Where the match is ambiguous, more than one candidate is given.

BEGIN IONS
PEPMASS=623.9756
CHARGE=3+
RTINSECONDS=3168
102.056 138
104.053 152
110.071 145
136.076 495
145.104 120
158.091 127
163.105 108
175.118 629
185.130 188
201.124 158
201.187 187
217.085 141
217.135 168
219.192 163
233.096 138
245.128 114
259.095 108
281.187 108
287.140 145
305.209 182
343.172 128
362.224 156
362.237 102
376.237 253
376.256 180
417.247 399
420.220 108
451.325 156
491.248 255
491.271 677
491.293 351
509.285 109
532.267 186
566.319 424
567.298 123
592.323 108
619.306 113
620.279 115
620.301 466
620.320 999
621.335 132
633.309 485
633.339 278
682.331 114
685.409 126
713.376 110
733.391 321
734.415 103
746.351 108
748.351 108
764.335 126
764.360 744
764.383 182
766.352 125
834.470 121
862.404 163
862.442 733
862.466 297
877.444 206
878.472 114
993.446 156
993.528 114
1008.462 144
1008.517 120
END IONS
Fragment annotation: 175.12 = y1, 417.25 = y3, 532.27 = y4, 633.31 = y5, 764.36 = y6, 877.44 = y7, 376.26 = b1, 491.27 = b2, 620.32 = b3, 733.39 = b4, 862.44 = b5, 158.09 = y1-NH3, 287.14 = y2-NH3, 746.35 = y6-H2O, 592.32 = a3, 233.10 = internal MT, 102.06 = imm E, 104.05 = imm M, 305.21 = whole tag
Best hit: (itraq8)-ADEIEMIMTDLER - confident, 99%
Modified residues: an iTRAQ 8-plex tag on the N-terminus
Error: -6.2 ppm
Explained intensity: 46%
Cleavages seen: 11 of 12
Protein's organism: Felis catus
Neutral mass: 1868.905 Da

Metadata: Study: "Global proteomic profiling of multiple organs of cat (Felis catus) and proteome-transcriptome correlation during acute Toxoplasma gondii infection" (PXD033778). Material from Felis catus was analysed. Sample conditions: time: 7 days post-infection. enzyme=trypsin. Run on TripleTOF 5600.